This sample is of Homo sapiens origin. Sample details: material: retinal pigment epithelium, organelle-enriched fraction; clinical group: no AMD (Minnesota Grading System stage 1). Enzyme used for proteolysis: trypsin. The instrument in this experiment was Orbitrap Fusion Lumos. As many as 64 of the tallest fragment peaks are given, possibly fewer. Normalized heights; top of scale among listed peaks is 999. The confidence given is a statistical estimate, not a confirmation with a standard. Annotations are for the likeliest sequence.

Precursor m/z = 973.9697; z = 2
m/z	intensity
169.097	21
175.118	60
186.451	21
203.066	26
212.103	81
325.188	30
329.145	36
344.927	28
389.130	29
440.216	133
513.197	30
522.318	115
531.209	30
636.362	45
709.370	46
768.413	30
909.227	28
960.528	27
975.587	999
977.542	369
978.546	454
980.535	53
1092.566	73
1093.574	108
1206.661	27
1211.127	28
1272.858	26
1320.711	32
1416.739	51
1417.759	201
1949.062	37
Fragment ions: y1 175.118, int PNL 325.188, b4 329.145, int ADSD 389.130, int DPNL 440.216, b6-H2O 513.197, y4 522.318, b6 531.209, y5 636.362, y8 977.542, y8 isotope 978.546, y9 1092.566, y12 1416.739
Candidate: AAADSDPNLDPLMNPHIR
ID confidence: 0.90
Modifications: none | Theoretical neutral mass: 1945.9316 Da | Error: -3.5 ppm | Intensity explained: 44% | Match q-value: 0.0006 | Source protein: Zinc finger protein-like 1 (ZFPL1, O95159) | Observed mass: 1945.925 Da | Order taken from the database: A1-D4, S5-D6, P7-L9, P11-M13, P15-I17